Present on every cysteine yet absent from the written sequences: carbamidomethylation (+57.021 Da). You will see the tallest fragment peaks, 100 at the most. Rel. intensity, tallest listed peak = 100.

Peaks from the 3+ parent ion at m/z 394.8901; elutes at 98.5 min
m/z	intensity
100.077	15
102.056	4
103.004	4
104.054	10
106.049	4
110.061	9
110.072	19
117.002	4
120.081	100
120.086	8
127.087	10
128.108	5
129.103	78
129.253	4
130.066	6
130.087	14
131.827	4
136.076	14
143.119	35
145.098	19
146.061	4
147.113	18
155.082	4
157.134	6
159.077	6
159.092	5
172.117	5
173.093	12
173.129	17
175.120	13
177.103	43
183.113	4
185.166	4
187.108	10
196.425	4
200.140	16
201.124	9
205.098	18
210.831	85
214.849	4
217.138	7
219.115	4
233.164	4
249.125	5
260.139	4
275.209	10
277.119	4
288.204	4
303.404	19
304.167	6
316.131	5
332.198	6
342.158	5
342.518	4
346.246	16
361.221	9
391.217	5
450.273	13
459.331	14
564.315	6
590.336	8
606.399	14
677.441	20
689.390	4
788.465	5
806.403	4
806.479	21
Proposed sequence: ATGFEAFLAKK (very strong, 99%)
Mods: none
Precursor error: +3.4 ppm
Explained intensity: 40%
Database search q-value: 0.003
From protein: 2-oxoglutarate dehydrogenase, mitochondrial (Ogdh1, A8JNU6)
Location: 256-266
Peak assignments: y_1 147.113, y_2 275.209, y_3 346.246, y_4 459.331, y_5 606.399, y_6 677.441, y_7 806.479, b_2 173.093, y_1-H2O 129.103, y_1-NH3 130.087, y_7-H2O 788.465, b_2-H2O 155.082, a_2 145.098, AFL internal 332.198, E immonium 102.056, F immonium 120.081

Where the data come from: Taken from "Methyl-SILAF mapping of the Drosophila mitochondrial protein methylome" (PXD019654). Origin (species): Drosophila melanogaster. Proteolysis was carried out with trypsin. Which fragmentation method? HCD.